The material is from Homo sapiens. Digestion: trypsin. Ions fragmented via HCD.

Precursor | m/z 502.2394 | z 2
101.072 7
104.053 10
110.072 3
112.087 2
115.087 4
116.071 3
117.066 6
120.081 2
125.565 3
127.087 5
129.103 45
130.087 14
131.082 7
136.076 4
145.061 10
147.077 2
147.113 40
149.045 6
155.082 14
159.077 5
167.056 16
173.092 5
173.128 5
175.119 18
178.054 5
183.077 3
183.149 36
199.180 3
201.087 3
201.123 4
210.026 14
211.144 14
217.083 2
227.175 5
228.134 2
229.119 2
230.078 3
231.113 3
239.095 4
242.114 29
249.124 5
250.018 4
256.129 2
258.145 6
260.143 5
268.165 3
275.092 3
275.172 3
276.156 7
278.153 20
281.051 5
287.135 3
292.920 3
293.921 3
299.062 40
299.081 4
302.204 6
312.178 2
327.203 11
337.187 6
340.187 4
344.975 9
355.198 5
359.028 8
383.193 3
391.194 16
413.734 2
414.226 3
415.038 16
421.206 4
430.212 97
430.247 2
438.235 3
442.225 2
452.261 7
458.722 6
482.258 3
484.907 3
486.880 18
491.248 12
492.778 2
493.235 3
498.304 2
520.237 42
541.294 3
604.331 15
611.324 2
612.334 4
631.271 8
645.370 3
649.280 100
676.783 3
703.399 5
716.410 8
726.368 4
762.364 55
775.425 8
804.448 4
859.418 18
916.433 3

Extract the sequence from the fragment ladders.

Converting the precursor at m/z 502.2394 (2+) to neutral mass gives 1002.464 Da.

y ions read from the C-terminal end; the starting point is water plus a proton (19.018):
y1 175.119: +156.101 = R
y3 391.194: +216.075 = a gap, perhaps D + T, or E + S
y4 520.237: +129.043 = E
y5 649.280: +129.043 = E
y6 762.364: +113.084 = L/I
y7 859.418: +97.054 = P
y8 916.433: +57.015 = G
Whole peptide (MH+) minus the last y ion: 87.04 = S

Beginning at a proton (1.007), read the b ions from the N-terminus:
b2 145.061: +144.054 = a gap, perhaps G + S
b3 242.114: +97.053 = P
b4 355.198: +113.084 = L/I

Together the steps give SGPLEE[gap 216.075]R, with each open stretch written as its mass. Mass does not tell L from I, so L stands for either.

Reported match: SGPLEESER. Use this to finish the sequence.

SE accounts for the 216.075 gap (calc. 216.075).
Whole peptide: calculated 1002.462 Da, measured 1002.464.

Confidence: very strong, 99%
Annotated peaks:
imm R-17: 112.087
a2: 117.066
int(GP-28): 127.087
b2: 145.061
int(GP): 155.082
y1: 175.119
int(PL-28): 183.149
int(PL): 211.144
int(ES): 217.083
b3: 242.114
int(GPL): 268.165
y2-17: 287.135
a4: 327.203
b4-18: 337.187
int(PLE): 340.187
b4: 355.198
y3: 391.194
y7-18^2+: 421.206
y7^2+: 430.212
y8^2+: 458.722
parent-18^2+: 493.235
y4: 520.237
y5-18: 631.271
y5: 649.280
y6: 762.364
y7: 859.418
y8: 916.433